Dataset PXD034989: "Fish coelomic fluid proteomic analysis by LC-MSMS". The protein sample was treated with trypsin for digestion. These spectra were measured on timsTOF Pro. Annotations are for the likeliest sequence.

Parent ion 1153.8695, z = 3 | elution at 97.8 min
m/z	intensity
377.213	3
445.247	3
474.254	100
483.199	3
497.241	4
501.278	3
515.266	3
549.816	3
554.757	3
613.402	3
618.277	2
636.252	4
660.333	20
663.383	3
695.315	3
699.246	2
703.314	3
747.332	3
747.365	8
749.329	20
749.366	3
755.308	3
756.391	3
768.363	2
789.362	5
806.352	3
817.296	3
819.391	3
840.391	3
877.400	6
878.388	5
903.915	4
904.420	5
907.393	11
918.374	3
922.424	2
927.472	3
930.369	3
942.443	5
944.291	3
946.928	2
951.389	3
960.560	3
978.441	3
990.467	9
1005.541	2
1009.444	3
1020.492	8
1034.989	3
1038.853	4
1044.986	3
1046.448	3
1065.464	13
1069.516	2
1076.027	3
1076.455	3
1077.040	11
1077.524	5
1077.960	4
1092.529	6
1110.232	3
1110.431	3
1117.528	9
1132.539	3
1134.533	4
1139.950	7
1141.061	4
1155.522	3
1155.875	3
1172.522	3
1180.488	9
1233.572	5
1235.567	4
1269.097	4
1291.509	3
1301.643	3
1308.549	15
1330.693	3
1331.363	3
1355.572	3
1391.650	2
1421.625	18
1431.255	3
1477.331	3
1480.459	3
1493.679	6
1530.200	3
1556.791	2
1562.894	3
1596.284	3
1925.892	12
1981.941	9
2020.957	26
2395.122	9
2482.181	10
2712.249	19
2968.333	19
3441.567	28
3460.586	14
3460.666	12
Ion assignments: 474.254: y4, 660.333: y5 +W, 747.365: y6 +S, 907.393: y7 +C[Carbamidomethyl], 978.441: y8 +A, 1065.464: y9 +S, 1180.488: y10 +D, 1308.549: y11 +Q, 1421.625: y12 +L, 942.443: y16^2, 1034.989: y18^2 +GQ, 1235.567: y21^2 +QC[Carbamidomethyl]L, 636.252: b5, 749.329: b6 +L, 806.352: b7 +G, 990.467: b9 +AL, 1391.650: b12 +QC[Carbamidomethyl]L, 1925.892: b17, 2395.122: b21, 2482.181: b22 +S, 1291.509: y11-NH3, 2020.957: b18-H2O, 2968.333: b26-H2O, 1132.539: parent-CH4SO^3, 515.266: IC[Carbamidomethyl]QL internal
Best match: M[Oxidation]SIC[Carbamidomethyl]QLGALQC[Carbamidomethyl]LGQTFTLLQDSAC[Carbamidomethyl]SWPETK
Estimated probability: 0.99
Modifications: oxidation on M1, carbamidomethylation on C4, carbamidomethylation on C11 and carbamidomethylation on C24; Theoretical neutral mass: 3458.5979 Da; Share of listed intensity explained: 51%; Cleavages seen: 16 of 29; Observed mass: 3458.587 Da